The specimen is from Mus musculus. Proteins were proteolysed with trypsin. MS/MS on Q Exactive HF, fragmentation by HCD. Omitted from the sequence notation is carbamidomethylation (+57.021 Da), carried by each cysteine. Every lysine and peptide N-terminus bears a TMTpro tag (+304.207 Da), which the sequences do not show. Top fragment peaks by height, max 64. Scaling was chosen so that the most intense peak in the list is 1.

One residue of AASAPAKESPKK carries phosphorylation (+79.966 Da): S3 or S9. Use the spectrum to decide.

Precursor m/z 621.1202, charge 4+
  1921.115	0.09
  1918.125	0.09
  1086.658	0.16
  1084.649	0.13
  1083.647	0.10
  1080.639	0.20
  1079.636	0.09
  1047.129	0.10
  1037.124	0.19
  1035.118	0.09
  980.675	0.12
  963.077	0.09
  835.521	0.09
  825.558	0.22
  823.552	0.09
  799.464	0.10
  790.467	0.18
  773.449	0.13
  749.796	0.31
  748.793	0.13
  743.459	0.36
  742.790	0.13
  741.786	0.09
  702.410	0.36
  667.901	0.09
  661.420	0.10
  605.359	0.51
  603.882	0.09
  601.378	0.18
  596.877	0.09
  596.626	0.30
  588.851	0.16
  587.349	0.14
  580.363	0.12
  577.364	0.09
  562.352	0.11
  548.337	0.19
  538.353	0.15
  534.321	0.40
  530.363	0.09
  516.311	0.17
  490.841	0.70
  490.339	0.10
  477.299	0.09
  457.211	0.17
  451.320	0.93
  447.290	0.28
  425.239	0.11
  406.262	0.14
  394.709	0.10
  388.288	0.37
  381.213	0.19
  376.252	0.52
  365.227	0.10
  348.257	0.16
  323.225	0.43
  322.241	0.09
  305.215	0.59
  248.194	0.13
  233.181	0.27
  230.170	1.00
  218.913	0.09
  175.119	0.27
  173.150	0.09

The modified residue is S9: AASAPAKES[Phospho]PKK. A fit to b3 at 534.321, b4 at 605.359 and b6 at 773.449 is obtained with S9 and not with S3.

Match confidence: high, 99%
Peak assignments: y1 (451.320); y3 (980.675); y3^2 (490.841); b1 (376.252); b2 (447.290); b3 (534.321); b4 (605.359); b5 (702.410); b6 (773.449); b8^2 (667.901); b3-H2O (516.311); b4-H2O (587.349); a1 (348.257); a4 (577.364); precursor-H3PO4^4 (596.626); whole tag (305.215); precursor-H3PO4^4+i (596.877)